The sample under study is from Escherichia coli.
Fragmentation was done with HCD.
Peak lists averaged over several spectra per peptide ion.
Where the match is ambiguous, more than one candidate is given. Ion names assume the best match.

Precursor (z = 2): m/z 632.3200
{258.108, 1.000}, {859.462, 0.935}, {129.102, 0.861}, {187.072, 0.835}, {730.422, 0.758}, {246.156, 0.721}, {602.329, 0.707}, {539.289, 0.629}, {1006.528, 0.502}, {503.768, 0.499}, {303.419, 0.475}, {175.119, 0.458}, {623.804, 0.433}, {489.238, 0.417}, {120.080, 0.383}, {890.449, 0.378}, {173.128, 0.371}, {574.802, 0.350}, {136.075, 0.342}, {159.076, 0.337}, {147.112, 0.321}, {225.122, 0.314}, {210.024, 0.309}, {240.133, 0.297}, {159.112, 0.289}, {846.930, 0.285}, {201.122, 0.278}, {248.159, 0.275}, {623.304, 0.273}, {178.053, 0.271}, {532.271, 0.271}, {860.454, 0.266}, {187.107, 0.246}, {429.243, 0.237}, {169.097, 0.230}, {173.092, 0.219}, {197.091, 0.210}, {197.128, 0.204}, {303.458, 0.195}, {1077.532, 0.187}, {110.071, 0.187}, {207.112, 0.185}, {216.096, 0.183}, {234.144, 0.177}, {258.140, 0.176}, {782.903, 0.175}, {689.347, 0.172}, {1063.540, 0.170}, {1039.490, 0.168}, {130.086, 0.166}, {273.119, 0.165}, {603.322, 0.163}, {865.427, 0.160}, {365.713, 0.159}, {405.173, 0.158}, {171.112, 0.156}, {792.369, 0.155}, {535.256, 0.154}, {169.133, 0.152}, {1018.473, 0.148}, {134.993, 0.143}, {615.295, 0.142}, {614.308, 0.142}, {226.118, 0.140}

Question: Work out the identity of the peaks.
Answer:
120.080	F immonium
159.076	a2
175.119	y1
187.072	b2
240.133	int(EK-H2O)
246.156	y2
258.108	b3
258.140	int(EK)
365.713	y6^2
405.173	b4
489.238	y4
503.768	y8^2
539.289	y9^2
574.802	y10^2
602.329	y5
603.322	y5 iso1
623.304	prec-H2O^2
623.804	prec-NH3^2
730.422	y6
859.462	y7
860.454	y7 iso1
1006.528	y8
1018.473	b9

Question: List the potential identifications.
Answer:
* DAAFEKINEAR (near certain, 99%)

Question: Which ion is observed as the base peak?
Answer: The peak at m/z 258.108 is assigned to b3, which represents the first 3 residues (DAA), charge 1+.

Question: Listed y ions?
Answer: y1, y2, y4, y5, y6, y7, y8, y9 and y10.

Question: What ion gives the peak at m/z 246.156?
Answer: For m/z 246.156, the assignment is y2: the last 2 residues (AR), charge 1+.

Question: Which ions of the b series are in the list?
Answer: b2, b3, b4 and b9.